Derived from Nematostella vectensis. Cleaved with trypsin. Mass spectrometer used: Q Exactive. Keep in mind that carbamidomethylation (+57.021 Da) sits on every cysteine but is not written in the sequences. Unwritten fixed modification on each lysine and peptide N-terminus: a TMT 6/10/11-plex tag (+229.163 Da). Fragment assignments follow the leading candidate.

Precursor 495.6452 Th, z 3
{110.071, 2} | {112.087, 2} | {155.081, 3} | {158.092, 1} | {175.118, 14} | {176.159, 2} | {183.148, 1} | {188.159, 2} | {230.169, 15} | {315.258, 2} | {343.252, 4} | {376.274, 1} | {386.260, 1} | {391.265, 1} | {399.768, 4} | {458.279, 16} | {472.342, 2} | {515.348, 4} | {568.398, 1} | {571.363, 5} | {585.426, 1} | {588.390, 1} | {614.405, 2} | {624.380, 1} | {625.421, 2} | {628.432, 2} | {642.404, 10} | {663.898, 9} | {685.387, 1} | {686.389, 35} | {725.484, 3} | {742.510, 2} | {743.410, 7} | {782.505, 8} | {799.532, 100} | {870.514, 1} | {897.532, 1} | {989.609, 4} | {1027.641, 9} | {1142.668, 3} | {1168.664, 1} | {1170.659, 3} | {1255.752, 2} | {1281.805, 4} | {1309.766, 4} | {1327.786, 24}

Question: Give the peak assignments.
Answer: y1 = 175.118, y4 = 742.510, y5 = 799.532, y7 = 1027.641, y8 = 1142.668, b1 = 343.252, b2 = 458.279, b3 = 571.363, b4 = 686.389, b5 = 743.410, y1-NH3 = 158.092, y2-NH3 = 515.348, y3-NH3 = 628.432, y4-NH3 = 725.484, y5-NH3 = 782.505, y6-NH3 = 897.532, a1 = 315.258, int(GP) = 155.081, int(PLK) = 568.398, int(GPLK) = 625.421, imm. R-NH3 = 112.087, whole tag = 230.169

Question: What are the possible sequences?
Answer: LDLDGPLKR
Confidence in the match: 99%

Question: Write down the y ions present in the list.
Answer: y1, y4, y5, y7 and y8.

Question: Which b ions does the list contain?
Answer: b1, b2, b3, b4 and b5.

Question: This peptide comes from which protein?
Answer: ADAM10 endopeptidase (NEMVEDRAFT_v1g175837, A7SZR7), residues 616 to 624 (not unique: other genes encoding it, 1).

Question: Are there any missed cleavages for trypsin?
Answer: Cleavage did not occur after K8; the total is 1.